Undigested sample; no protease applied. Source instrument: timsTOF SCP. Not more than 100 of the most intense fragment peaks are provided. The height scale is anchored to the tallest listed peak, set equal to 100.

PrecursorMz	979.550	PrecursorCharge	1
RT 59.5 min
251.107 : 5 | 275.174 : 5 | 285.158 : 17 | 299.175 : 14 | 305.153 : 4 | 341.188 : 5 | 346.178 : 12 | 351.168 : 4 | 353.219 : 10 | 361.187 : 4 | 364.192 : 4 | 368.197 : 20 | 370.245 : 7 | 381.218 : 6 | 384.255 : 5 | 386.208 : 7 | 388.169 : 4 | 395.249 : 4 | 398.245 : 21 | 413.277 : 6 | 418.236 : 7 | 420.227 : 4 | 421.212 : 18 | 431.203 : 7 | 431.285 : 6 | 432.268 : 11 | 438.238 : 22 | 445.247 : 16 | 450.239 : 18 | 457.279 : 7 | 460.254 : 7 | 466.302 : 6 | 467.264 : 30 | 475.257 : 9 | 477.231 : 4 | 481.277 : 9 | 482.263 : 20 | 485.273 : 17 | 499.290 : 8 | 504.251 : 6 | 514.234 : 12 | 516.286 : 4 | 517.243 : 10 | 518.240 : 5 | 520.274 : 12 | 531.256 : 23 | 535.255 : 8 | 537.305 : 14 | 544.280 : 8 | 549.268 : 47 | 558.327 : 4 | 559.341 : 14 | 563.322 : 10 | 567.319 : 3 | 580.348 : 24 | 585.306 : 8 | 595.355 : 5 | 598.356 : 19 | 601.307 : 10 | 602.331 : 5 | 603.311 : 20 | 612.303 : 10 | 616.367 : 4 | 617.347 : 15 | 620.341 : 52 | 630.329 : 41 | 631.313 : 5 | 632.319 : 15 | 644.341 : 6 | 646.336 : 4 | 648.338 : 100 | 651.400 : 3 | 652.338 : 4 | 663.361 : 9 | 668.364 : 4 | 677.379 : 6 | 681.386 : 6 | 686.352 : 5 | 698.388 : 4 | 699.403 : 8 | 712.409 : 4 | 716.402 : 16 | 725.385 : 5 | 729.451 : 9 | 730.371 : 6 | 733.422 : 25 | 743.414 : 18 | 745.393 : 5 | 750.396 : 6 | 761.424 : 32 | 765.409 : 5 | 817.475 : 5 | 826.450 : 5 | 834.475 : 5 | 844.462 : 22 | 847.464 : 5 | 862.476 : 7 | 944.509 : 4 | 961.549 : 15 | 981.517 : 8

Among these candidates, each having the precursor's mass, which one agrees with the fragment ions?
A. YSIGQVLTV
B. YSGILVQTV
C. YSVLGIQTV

A fits best.

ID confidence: 0.99
Marked peaks: b6 648.338; a6 620.341; b5 549.268; b6-H2O 630.329; b7 761.424; a7 733.422; b5-H2O 531.256; b8-H2O 844.462; int. IGQV 398.245; y6-H2O 598.356; b4 421.212; b7-H2O 743.414; int. GQV 285.158; precursor-H2O 961.549; int. IGQ 299.175; y5 559.341; y7 729.451; int. SIGQ 386.208; b8 862.476; y4 431.285; y4-H2O 413.277; a8 834.475; b6-NH3 631.313; b2 251.107; y7-NH3 712.409; b3 364.192; y6 616.367